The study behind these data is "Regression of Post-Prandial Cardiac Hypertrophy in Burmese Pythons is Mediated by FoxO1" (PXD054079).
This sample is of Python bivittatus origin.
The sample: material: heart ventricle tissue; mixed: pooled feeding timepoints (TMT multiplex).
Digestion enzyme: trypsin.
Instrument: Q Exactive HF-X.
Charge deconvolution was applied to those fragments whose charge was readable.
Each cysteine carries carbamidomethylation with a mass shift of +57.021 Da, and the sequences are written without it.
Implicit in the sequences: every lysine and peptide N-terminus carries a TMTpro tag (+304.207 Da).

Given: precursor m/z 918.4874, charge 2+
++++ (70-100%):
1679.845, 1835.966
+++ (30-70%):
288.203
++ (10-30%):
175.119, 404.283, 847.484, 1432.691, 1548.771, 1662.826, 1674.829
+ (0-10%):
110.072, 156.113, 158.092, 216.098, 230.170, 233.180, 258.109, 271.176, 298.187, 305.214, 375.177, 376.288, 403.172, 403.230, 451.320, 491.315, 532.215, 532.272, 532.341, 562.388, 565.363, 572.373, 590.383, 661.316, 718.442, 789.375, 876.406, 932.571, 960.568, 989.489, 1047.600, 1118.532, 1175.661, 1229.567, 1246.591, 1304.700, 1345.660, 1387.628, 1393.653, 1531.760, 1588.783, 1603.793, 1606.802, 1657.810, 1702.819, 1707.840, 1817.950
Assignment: VSVQELSQEEDIR (firm, 99%)
PTMs: only the fixed ones; Monoisotopic mass: 1834.9597 Da; Mass error: +0.3 ppm; Intensity explained: 66%; Bond coverage: 12 of 12; Source protein: Plectin isoform X1 (LOC103048428, A0A9F3QTW4)
Identified fragments: 1835.966 is precursor; 288.203 is y2; 404.283 is b1; 1432.691 is y12; 175.119 is y1; 847.484 is b5; 1548.771 is b11; 376.288 is a1; 491.315 is b2; 989.489 is y8; 305.214 is cleaved tag; 960.568 is b6; 590.383 is b3; 718.442 is b4; 1246.591 is y10; 876.406 is y7; 1118.532 is y9; 1345.660 is y11; 532.272 is y4; 1047.600 is b7; 403.230 is y3; 271.176 is y2-NH3; 1304.700 is b9; 572.373 is b3-H2O; 562.388 is a3; 1229.567 is y10-NH3; 158.092 is y1-NH3; 661.316 is y5; 789.375 is y6; 258.109 is int QE; 1175.661 is b8; 216.098 is int SQ; 932.571 is a6